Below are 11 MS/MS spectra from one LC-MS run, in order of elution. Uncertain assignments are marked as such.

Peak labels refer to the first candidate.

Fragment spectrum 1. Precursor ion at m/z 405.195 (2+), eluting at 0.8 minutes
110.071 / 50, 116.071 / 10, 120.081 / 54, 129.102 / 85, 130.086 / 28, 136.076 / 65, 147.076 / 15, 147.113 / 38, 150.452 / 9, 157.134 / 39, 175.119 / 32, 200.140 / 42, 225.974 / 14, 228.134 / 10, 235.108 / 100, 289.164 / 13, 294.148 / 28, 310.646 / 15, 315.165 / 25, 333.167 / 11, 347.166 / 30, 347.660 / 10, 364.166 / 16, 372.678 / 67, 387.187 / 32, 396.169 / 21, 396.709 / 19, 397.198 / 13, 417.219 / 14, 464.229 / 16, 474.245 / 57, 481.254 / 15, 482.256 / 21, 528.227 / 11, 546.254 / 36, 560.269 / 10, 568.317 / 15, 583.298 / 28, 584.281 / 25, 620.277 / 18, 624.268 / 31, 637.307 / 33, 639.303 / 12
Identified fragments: -
Candidate: no peptide assigned
Observed mass: 808.375 Da

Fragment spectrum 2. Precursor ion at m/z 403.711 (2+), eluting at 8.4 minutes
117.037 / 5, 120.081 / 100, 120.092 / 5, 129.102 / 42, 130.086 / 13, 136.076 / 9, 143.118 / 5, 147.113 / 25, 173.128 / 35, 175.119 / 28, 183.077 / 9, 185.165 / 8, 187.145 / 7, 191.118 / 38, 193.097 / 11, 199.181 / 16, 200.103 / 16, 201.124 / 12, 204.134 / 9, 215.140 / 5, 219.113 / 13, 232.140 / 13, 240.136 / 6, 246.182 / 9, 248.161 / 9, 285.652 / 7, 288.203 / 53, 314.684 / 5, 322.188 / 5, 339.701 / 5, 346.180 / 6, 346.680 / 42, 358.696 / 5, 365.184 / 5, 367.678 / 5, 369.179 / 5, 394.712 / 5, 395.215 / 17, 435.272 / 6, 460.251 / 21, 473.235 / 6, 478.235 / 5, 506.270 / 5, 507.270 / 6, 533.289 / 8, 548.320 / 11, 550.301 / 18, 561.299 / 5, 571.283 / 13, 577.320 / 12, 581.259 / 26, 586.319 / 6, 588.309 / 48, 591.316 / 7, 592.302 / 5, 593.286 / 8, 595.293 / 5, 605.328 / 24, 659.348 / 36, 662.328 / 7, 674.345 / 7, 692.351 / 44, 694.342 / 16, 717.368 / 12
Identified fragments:
120.081 Imm-F
175.119 y1
191.118 a2
219.113 b2
285.652 y5-H2O^2
288.203 y2
460.251 y4
571.283 y5-NH3
588.309 y5
659.348 y6
Candidate: FAQGDIR (80%)
Observed mass: 805.407 Da

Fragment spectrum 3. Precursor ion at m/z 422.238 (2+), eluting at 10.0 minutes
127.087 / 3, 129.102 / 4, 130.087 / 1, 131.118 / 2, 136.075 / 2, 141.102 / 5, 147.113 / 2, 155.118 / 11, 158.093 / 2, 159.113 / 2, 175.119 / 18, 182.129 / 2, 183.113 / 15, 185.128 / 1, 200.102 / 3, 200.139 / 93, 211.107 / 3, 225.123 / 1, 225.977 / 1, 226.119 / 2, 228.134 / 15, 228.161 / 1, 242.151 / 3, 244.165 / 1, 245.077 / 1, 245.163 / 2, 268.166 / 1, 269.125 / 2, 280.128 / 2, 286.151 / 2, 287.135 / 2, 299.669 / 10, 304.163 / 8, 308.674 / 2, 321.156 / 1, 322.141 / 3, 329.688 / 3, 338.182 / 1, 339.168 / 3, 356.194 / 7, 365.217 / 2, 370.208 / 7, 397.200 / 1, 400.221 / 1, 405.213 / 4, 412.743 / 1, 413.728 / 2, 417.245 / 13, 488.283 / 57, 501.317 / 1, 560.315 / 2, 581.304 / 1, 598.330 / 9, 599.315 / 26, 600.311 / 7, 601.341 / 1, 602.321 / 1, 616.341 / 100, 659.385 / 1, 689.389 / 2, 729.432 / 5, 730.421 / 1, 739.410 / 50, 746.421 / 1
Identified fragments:
158.093 y1-NH3
175.119 y1
185.128 AI internal
200.102 QA internal
200.139 a2
211.107 b2-NH3
228.134 b2
242.151 LQ internal
286.151 y2-H2O
287.135 y2-NH3
299.669 y5-H2O^2
304.163 y2
308.674 y5^2
338.182 b3-H2O
339.168 b3-NH3
356.194 b3
365.217 y6^2
400.221 y3-NH3
413.728 precursor-NH3^2
417.245 y3
488.283 y4
598.330 y5-H2O
599.315 y5-NH3
616.341 y5
729.432 y6
Candidate: NLQAIER (95%)
Elemental formula: C35H62N12O12
Observed mass: 842.461 Da

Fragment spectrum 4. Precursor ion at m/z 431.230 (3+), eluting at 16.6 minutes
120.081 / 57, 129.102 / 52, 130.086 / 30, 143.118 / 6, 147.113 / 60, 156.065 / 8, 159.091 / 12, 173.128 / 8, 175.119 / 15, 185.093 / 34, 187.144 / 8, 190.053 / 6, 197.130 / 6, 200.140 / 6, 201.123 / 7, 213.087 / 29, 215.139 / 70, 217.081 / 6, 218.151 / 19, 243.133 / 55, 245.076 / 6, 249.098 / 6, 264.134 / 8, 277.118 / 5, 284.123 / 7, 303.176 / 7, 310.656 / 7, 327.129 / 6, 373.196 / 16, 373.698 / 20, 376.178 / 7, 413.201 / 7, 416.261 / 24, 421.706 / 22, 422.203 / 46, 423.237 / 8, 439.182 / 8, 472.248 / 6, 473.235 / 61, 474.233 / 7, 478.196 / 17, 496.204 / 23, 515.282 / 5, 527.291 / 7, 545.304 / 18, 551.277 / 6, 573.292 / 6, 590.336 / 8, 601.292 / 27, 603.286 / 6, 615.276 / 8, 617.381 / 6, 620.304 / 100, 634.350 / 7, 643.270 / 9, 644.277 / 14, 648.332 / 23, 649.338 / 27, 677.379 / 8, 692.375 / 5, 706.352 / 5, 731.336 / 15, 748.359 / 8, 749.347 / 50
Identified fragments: -
Candidate: none found
Observed mass: 1290.668 Da

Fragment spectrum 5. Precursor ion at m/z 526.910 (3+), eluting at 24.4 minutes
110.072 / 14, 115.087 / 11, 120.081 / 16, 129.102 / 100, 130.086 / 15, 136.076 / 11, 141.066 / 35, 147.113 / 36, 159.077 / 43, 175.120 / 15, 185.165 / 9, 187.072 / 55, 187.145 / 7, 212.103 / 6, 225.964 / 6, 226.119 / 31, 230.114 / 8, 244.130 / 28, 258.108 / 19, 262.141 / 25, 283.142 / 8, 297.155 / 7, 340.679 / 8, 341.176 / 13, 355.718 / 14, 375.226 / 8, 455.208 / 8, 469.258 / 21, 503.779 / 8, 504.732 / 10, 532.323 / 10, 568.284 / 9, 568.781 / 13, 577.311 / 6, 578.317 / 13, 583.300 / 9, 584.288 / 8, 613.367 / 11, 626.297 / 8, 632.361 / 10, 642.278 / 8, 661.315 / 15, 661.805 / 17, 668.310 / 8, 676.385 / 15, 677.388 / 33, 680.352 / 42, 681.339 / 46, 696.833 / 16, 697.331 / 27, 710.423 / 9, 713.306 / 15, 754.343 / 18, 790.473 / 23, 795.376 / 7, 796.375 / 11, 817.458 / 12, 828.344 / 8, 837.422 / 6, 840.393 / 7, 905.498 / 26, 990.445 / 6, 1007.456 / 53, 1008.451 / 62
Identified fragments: -
Candidate: unidentified
Observed mass: 1577.708 Da

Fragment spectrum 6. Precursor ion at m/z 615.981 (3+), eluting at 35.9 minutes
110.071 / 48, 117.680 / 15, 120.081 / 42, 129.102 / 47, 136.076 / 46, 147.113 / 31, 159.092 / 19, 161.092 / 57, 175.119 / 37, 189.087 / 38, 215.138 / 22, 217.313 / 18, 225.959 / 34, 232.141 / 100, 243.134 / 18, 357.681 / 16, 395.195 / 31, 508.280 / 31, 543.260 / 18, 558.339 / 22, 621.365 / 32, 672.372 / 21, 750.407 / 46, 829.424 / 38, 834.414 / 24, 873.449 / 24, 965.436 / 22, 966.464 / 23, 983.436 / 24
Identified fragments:
110.071 Imm-H
129.102 y1-H2O
147.113 y1
161.092 a2
189.087 b2
215.138 LE-CO internal
243.134 LE internal
395.195 y3
508.280 y4
621.365 y5
750.407 y6
829.424 y14^2
965.436 b9-H2O
983.436 b9
Candidate: TSLEEHQSALELIM[Oxidation]TK (90%)
Elemental formula: C78H132N20O29S
Observed mass: 1844.921 Da

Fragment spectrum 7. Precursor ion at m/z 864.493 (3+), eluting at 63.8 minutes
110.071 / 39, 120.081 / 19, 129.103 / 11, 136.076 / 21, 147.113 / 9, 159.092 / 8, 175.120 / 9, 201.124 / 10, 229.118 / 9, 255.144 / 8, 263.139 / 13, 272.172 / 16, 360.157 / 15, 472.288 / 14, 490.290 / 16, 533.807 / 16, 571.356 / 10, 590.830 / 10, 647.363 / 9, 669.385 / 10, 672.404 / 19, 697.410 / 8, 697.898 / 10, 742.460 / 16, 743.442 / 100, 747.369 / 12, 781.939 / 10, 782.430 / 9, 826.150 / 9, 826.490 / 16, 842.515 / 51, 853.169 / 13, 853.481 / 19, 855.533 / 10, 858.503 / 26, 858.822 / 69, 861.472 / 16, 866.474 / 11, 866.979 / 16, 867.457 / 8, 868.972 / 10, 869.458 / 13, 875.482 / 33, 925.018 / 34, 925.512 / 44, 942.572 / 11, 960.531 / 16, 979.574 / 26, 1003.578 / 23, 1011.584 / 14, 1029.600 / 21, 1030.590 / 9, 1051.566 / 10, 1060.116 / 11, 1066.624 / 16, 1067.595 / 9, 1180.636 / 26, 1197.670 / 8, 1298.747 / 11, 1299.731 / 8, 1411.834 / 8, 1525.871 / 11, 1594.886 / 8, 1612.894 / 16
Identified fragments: -
Candidate: not identified
Observed mass: 2590.457 Da

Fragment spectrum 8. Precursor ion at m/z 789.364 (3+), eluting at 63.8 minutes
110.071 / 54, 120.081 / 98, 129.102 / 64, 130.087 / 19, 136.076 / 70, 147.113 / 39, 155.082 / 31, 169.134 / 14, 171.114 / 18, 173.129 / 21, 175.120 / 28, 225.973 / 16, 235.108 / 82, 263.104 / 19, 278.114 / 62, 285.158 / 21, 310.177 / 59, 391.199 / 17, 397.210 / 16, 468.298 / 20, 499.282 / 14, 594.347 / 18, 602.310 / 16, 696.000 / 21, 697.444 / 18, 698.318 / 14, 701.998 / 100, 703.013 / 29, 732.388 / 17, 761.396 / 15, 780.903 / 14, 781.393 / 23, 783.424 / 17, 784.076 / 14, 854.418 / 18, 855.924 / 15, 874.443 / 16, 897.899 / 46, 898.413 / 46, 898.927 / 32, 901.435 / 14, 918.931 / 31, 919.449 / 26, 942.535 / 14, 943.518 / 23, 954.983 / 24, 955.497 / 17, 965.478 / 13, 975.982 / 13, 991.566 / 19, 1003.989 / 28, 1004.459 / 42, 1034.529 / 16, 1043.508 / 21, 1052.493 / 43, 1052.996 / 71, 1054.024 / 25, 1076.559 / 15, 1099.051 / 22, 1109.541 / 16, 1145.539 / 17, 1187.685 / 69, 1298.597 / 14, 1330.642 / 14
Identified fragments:
110.071 Imm-H
120.081 Imm-F
129.102 y1-H2O
130.087 y1-NH3
136.076 Imm-Y
147.113 y1
235.108 a2
263.104 b2
310.177 y2
397.210 PGIE internal
698.318 y5
701.998 y17^3
918.931 y14^2
1043.508 y17-H2O^2
1052.493 y17^2
1052.996 y17^2 iso1
1330.642 y10
Candidate: DFPGIETFEGKYFHSWDYK (90%)
Elemental formula: C114H148N24O32
Observed mass: 2365.070 Da

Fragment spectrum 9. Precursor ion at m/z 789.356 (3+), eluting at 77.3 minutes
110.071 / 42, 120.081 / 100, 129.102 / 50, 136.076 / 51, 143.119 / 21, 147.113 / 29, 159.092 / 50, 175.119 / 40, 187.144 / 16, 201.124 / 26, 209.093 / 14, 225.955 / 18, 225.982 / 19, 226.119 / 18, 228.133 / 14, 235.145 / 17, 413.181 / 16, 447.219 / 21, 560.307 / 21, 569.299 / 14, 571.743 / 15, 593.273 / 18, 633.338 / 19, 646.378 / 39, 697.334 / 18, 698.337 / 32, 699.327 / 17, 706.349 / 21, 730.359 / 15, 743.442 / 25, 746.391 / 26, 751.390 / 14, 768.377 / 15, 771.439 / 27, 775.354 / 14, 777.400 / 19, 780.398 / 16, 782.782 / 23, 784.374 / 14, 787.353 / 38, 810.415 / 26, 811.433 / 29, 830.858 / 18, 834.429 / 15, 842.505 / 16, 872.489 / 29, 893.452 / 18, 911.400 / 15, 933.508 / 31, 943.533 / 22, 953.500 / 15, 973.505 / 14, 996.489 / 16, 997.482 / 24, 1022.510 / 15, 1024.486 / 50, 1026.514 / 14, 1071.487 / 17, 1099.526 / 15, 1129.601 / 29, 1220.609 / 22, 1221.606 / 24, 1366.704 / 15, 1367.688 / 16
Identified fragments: -
Candidate: no confident match
Observed mass: 2365.046 Da

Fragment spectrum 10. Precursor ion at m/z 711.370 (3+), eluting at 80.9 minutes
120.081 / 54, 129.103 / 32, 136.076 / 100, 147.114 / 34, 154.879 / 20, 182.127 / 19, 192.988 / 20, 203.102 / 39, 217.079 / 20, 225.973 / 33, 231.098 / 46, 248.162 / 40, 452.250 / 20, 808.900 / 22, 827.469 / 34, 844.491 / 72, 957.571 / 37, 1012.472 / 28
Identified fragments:
120.081 Imm-F
129.103 y1-H2O
136.076 Imm-Y
147.114 y1
203.102 a2
231.098 b2
248.162 y2
827.469 y7-NH3
844.491 y7
957.571 y8
1012.472 b9
Candidate: TELGSFFTEYLQNQLLTK (90%)
Elemental formula: C98H150N22O31
Observed mass: 2131.088 Da

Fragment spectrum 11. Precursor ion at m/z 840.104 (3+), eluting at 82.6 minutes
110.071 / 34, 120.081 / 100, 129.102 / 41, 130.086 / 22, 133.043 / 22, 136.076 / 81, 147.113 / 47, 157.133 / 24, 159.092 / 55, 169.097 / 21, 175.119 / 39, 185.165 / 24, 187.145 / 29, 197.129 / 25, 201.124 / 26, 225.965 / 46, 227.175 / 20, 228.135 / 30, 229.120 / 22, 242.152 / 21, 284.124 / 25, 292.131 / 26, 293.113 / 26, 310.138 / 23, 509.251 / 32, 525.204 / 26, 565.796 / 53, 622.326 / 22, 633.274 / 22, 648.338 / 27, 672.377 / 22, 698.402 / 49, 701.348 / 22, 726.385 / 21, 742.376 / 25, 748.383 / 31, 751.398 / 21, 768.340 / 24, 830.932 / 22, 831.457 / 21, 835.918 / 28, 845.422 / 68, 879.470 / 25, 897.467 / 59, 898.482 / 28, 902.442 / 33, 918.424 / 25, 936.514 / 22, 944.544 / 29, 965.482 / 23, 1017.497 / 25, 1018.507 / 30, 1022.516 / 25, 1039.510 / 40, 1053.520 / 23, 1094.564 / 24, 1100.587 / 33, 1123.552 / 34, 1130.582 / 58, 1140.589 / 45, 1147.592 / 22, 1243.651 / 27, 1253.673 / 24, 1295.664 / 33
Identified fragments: -
Candidate: no peptide assigned
Observed mass: 2517.290 Da

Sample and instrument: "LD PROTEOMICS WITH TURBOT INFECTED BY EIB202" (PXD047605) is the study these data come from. Source species: Scophthalmus maximus. Sample conditions: material: liver lipid droplets; time: 48 hours post-injection; treatment: PBS injection (control). Enzyme used for proteolysis: trypsin. The peptide ions were fragmented by HCD; the mass spectrometer was Q Exactive HF.